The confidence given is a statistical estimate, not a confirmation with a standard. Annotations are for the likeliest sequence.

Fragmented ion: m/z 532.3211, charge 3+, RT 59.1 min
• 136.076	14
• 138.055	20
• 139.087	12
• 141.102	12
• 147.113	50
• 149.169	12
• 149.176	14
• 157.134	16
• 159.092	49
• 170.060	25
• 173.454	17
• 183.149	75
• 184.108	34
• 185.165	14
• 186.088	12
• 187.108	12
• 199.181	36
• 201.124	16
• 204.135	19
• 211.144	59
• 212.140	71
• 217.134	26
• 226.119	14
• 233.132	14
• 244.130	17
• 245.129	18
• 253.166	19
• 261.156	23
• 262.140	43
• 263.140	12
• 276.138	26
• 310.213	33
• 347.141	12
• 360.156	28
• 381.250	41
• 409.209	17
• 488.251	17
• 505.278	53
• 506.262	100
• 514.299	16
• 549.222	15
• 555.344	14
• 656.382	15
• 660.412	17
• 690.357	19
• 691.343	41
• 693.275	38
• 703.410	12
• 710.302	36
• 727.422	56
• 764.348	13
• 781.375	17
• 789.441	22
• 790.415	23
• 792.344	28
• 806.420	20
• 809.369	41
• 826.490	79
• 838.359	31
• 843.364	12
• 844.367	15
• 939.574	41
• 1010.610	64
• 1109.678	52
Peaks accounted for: y1 147.113, y2-NH3 187.108, y2 204.135, b2-CH4SO 212.140, b2 276.138, int. PIV 310.213, int. PIVA 381.250, y5 514.299, y11²⁺ 555.344, b6 656.382, y13²⁺ 660.412, y7 727.422, y8 826.490, y9 939.574, y10 1010.610, y11 1109.678
Top candidate: M(ox)KPIVAIVGRPNVGK
Reliability: 0.99
Mods: oxidation on M1 | Molecular formula: C71H127N21O18S | Error: +1.6 ppm | Backbone bonds with an ion: 9 of 14 | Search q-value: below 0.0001 | Protein match: GTPase Der (der, D5RC56) | Protein positions: 1-15 | Residues the ladder does not order: M1-K2, P3-I4, G9-R10, P11-V13

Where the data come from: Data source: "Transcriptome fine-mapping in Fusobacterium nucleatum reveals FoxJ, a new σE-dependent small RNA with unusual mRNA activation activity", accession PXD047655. Species sampled: Fusobacterium nucleatum subsp. nucleatum ATCC 23726. Enzyme used for proteolysis: trypsin. Acquisition details: instrument Orbitrap Fusion, fragmentation HCD.